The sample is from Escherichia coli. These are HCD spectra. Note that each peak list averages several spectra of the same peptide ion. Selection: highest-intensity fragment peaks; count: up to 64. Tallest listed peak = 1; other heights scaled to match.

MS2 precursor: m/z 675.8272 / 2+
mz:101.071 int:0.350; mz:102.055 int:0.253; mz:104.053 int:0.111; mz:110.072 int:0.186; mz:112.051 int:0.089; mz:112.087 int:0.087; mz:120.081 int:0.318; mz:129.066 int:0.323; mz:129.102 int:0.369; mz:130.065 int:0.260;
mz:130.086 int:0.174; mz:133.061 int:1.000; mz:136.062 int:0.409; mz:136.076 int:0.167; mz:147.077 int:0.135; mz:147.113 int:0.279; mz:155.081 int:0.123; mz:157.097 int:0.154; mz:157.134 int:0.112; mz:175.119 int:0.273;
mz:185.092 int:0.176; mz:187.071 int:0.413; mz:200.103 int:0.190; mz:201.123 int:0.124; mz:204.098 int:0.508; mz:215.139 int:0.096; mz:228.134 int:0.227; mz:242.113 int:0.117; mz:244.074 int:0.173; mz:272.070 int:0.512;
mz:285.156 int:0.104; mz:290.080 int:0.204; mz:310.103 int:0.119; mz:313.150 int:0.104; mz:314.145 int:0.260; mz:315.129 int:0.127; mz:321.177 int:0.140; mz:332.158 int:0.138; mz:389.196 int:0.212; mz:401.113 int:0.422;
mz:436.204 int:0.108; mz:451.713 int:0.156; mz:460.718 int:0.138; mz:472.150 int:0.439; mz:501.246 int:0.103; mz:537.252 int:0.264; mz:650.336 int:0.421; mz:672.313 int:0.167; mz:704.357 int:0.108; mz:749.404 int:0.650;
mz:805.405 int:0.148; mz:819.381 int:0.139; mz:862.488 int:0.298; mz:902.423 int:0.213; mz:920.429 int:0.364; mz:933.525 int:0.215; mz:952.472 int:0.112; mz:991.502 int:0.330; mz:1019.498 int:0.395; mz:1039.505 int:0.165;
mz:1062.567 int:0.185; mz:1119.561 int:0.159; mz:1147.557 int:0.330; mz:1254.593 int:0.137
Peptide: MTRPGEFTVQAN [very high, 99%]
Modified residues: none
Formula: C57H91N17O19S
Theoretical neutral mass: 1349.6398 Da
Matched intensity: 41%
Cleavages seen: 7 of 11
Organism: Escherichia coli
Labelled peaks: y1 (133.061), y2 (204.098), y2-NH3 (187.071), b9 (1019.498), b8 (920.429), imm. Q (101.071), b10 (1147.557), a9 (991.502), imm. F (120.081), y3-H2O (314.145), imm. E (102.055), b8-H2O (902.423), b3 (389.196), b6 (672.313), a10 (1119.561), b8-H2O++ (451.713), b7 (819.381), b8++ (460.718), y3 (332.158), y3-NH3 (315.129), imm. M (104.053), b9-H2O++ (501.246), imm. R-NH3 (112.087)